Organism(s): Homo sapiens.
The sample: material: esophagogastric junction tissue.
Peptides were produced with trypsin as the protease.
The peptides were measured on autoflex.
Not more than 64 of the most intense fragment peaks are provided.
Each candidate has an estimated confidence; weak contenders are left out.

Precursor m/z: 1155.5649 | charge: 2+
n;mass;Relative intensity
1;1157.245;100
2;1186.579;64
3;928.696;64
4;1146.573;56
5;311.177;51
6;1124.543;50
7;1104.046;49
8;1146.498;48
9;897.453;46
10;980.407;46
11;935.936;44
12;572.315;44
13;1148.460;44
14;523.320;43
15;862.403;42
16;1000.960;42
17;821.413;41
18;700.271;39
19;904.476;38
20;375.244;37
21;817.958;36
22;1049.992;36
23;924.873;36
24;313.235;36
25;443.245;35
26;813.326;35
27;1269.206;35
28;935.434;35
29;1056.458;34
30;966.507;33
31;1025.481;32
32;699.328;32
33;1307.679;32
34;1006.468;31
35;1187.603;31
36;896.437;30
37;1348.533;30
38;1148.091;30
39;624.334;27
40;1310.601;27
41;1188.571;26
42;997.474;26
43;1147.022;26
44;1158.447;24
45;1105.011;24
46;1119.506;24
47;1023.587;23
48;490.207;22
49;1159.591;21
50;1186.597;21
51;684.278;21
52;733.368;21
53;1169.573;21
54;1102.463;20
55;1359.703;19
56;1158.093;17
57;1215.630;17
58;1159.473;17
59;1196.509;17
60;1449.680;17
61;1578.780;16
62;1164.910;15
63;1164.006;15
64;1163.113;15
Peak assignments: y7 821.413 | y10 1186.597 | y15^2+ 935.434 | b6 733.368 | b7 896.437 | b8 1025.481 | b9 1124.543 | y9-17 1056.458 | y10-17 1169.573 | y12-17^2+ 699.328 | y14-17^2+ 862.403 | precursor-18^2+ 1146.573 | y15^2+ isotope 935.936 | y10 isotope 1187.603
Peptide call: LVVEEYYEVLDHC(+57.02)SSILNK
Estimated probability: 90%
Modified residues: carbamidomethylation on C13 | Molecular formula: C103H160N24O34S | Calculated monoisotopic mass: 2309.1249 Da | Mass error: -4.2 ppm | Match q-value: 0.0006 | Protein match: AH receptor-interacting protein (AIP, O00170) | Taxon: Homo sapiens | Measured neutral mass: 2309.115 Da